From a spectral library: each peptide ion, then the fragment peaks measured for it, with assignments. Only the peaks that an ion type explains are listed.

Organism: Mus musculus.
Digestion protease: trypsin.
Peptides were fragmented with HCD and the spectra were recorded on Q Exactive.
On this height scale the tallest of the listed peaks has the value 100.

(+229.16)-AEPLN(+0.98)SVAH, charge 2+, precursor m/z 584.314
110.072 <63.33> [Imm-H] 156.077 <100.00> [y1] 209.103 <13.44> [y2-H2O] 227.114 <23.88> [y2] 230.170 <18.33> [tag ion]
273.212 <5.29> [a1] 301.207 <12.32> [b1] 326.171 <1.69> [internal PLN(+0.98)] 402.255 <9.08> [a2] 413.213 <2.38> [y4]
430.250 <38.72> [b2] 527.303 <9.09> [b3] 612.393 <4.55> [a4] 640.386 <10.22> [b4] 755.413 <15.50> [b5]
814.449 <3.37> [a6] 824.434 <8.36> [b6-H2O] 842.446 <13.09> [b6] 913.513 <3.40> [a7] 923.501 <2.08> [b7-H2O]
941.513 <4.97> [b7] 1012.553 <3.41> [b8]
Posterior probability: 99%

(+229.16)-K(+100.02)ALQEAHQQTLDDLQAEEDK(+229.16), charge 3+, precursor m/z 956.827
101.071 <5.22> [Imm-Q] 110.072 <95.70> [Imm-H] 181.108 <6.08> [internal AH-CO] 209.103 <9.55> [internal AH] 230.170 <79.25> [tag ion]
240.098 <7.73> [internal QE-H2O] 257.125 <7.09> [internal QQ] 258.108 <9.14> [internal QE] 266.125 <19.52> [internal HQ] 321.704 <6.98> [b3++]
337.162 <6.65> [internal AHQ] 376.276 <100.00> [y1] 450.255 <12.17> [b5++] 458.281 <36.99> [b1] 491.303 <19.09> [y2]
501.324 <5.68> [a2] 529.319 <48.17> [b2] 554.303 <22.79> [b7++] 614.407 <7.64> [a3] 618.333 <34.33> [b8++]
620.345 <22.83> [y3] 642.403 <43.82> [b3] 682.361 <19.90> [b9++] 723.880 <10.96> [b10-H2O++] 742.464 <4.58> [a4]
749.387 <18.76> [y4] 770.461 <28.30> [b4] 820.425 <33.67> [y5] 871.513 <11.56> [a5] 895.942 <6.28> [b13-NH3++]
899.503 <64.65> [b5] 904.450 <8.97> [b13++] 930.469 <5.07> [y6-H2O] 931.461 <11.63> [y6-NH3] 942.545 <9.81> [a6]
948.487 <10.57> [y6] 960.995 <4.92> [b14++] 970.539 <71.88> [b6] 1061.569 <13.68> [y7] 1079.601 <4.79> [a7]
1107.596 <7.58> [b7] 1108.599 <9.03> [b7 13C] 1176.599 <6.82> [y8] 1291.624 <8.89> [y9] 1505.748 <4.79> [y11]
1506.753 <5.20> [y11 13C]
Posterior probability: 90%

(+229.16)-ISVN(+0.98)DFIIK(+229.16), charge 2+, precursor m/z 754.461
120.081 <4.15> [Imm-F] 230.170 <100.00> [tag ion] 233.165 <1.28> [internal FI-CO] 235.108 <1.64> [internal DF-CO] 261.159 <1.11> [internal FI]
263.103 <2.37> [internal DF] 315.259 <26.37> [a1] 343.254 <32.06> [b1] 359.249 <1.75> [y1-NH3] 376.275 <48.56> [y1]
378.129 <3.51> [internal N(+0.98)DF] 402.291 <4.74> [a2] 412.275 <7.03> [b2-H2O] 430.286 <34.06> [b2] 471.350 <1.07> [y2-H2O]
489.360 <26.59> [y2] 491.214 <2.17> [internal N(+0.98)DFI] 501.359 <8.49> [a3] 511.344 <5.91> [b3-H2O] 529.354 <11.91> [b3]
602.444 <7.58> [y3] 626.371 <1.21> [b4-H2O] 644.381 <33.72> [b4] 745.453 <1.19> [precursor-H2O++] 749.512 <18.79> [y4]
759.408 <16.28> [b5] 864.539 <21.70> [y5] 878.479 <2.30> [a6] 906.476 <7.89> [b6] 962.542 <1.85> [y6-NH3]
979.565 <12.54> [y6] 991.566 <2.58> [a7] 1019.561 <6.90> [b7] 1078.636 <1.53> [y7] 1132.653 <1.72> [b8]
1165.668 <4.26> [y8]
Posterior probability: 99%

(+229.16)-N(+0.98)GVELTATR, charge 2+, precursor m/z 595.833
102.055 <2.47> [Imm-E] 112.087 <5.50> [Imm-R-NH3] 157.097 <2.49> [internal GV] 157.108 <2.65> [y1-H2O] 158.092 <13.15> [y1-NH3]
173.092 <4.20> [internal TA] 175.119 <35.91> [y1] 197.129 <2.87> [internal LT-H2O] 215.139 <2.65> [internal LT] 230.170 <46.07> [tag ion]
259.140 <10.06> [y2-NH3] 276.166 <3.74> [y2] 286.140 <3.11> [internal GVE] 330.177 <4.72> [y3-NH3] 345.197 <100.00> [b1]
402.219 <3.88> [b2] 448.253 <3.07> [y4] 473.292 <5.24> [a3] 501.287 <9.30> [b3] 561.336 <15.49> [y5]
586.827 <3.63> [precursor-H2O++] 602.335 <5.10> [a4] 630.329 <26.83> [b4] 715.417 <3.02> [a5] 743.413 <9.98> [b5]
826.451 <6.58> [b6-H2O] 828.460 <4.32> [y8-H2O] 844.462 <5.25> [b6] 846.467 <52.93> [y8] 897.484 <2.39> [b7-H2O]
915.493 <4.88> [b7]
Posterior probability: 99%